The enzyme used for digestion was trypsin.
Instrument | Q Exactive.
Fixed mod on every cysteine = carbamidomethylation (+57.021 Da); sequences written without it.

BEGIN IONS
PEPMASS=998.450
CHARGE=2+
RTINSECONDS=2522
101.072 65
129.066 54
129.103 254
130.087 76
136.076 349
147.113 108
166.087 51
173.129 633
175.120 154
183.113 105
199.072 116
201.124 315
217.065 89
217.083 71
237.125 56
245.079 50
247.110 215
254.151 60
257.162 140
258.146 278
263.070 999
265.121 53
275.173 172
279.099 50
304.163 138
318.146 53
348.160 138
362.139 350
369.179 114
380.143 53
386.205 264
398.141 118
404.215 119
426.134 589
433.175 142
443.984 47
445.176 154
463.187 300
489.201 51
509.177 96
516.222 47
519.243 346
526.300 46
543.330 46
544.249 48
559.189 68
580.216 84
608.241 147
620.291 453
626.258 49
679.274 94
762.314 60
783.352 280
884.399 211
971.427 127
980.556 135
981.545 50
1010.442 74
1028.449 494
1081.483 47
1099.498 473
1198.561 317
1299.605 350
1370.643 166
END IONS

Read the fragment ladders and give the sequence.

Given a precursor m/z of 998.450 and a charge of 2+, the neutral mass equals 1994.885 Da.

y ions, from the C-terminus, starting at water plus a proton (19.018):
y1 147.113: +128.095 = K
y2 275.173: +128.060 = Q
y3 404.215: +129.042 = E
y4 519.243: +115.028 = D
y5 620.291: +101.048 = T
y6 783.352: +163.061 = Y
y7 884.399: +101.047 = T
y8 971.427: +87.028 = S
y9 1028.449: +57.022 = G
y10 1099.498: +71.049 = A
y11 1198.561: +99.063 = V
y12 1299.605: +101.044 = T
y13 1370.643: +71.038 = A
Step from the last y ion to MH+: 625.25 = residues not identified by this step

From a start of one proton (1.007), the b ions read from the N-terminal end:
b2 201.124: +200.117 = a gap that may be L/I + S, or T + V (this step gives no order)
b3 348.160: +147.036 = M(+15.99)
b4 463.187: +115.027 = D
b5 626.258: +163.071 = Y

So far the sequence reads [200.117]M[Oxidation]DYATVAGSTYTDEQK, with masses in place of the unread parts.

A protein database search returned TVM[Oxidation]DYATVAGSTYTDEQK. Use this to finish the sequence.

200.117: TV, 200.116 by calculation
The whole peptide comes to 1994.878 Da, against 1994.885 measured.

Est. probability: 0.99
Peaks accounted for:
ion	m/z
immonium Q	101.072
internal AG	129.066
y1-H2O	129.103
y1-NH3	130.087
immonium Y	136.076
y1	147.113
a2	173.129
b2-H2O	183.113
internal TD-H2O	199.072
b2	201.124
internal TD	217.083
internal TY-CO	237.125
internal DE	245.079
internal VM[Oxidation]	247.110
y2-H2O	257.162
y2-NH3	258.146
internal M[Oxidation]D	263.070
internal TY	265.121
y2	275.173
internal DY	279.099
b3	348.160
internal VM[Oxidation]D	362.139
internal YTD	380.143
y3-H2O	386.205
y3	404.215
internal M[Oxidation]DY	426.134
b4-H2O	445.176
b4	463.187
y4	519.243
b5-H2O	608.241
y5	620.291
b5	626.258
b6-H2O	679.274
y6	783.352
y7	884.399
y8	971.427
y9-H2O	1010.442
y9	1028.449
y10-H2O	1081.483
y10	1099.498
y11	1198.561
y12	1299.605
y13	1370.643